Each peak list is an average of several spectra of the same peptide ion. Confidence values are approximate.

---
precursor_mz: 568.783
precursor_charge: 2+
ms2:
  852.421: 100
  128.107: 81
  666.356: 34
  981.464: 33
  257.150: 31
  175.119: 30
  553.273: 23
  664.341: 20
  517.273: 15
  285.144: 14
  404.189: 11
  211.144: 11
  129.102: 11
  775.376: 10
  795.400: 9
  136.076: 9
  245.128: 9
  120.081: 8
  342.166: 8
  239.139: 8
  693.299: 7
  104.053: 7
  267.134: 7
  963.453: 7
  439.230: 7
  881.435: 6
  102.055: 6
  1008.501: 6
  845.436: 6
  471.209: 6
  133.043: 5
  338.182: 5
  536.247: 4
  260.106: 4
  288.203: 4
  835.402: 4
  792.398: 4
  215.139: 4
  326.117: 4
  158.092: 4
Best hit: (+42.01)-LEGEINTYR (confidence 99%)
Elemental formula: C49H77N13O18 | Calculated monoisotopic mass: 1135.5510 Da | Explained intensity: 73% | From protein: Keratin, type I cuticular Ha2 (KRT32, Q14532) | Organism: Homo sapiens | Order not fixed by the main ion series: none
Assignments:
102.06  imm. E
128.11  a1
136.08  imm. Y
158.09  y1-NH3
175.12  y1
257.15  a2
267.13  b2-H2O
285.14  b2
338.18  y2
342.17  b3
439.23  y3
471.21  b4
536.25  y4-NH3
553.27  y4
666.36  y5
795.40  y6
835.40  y7-NH3
852.42  y7
963.45  y8-H2O
981.46  y8

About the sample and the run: The sample originates from Homo sapiens. These are HCD spectra.